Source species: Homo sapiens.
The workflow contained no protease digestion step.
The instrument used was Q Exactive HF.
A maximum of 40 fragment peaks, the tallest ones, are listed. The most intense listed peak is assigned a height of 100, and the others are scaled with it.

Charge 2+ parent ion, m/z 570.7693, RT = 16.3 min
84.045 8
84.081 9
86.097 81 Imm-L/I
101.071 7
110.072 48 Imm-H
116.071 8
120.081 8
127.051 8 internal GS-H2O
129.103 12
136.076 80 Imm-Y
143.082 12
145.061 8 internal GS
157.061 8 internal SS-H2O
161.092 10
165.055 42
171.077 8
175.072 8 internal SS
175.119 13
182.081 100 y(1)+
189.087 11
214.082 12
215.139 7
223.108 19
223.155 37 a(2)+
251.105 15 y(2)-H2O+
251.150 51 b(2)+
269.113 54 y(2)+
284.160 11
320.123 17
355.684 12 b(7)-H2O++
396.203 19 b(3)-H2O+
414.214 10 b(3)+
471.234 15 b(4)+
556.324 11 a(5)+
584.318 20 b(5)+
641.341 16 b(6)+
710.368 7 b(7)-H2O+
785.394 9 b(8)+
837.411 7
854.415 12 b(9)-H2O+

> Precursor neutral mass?
The value is 1139.524 Da, the product of (m/z − 1.00728) and 2.

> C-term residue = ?
Y, tyrosine.

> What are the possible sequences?
HLYGLGSGSSY
Confidence: 0.99
Other contenders: -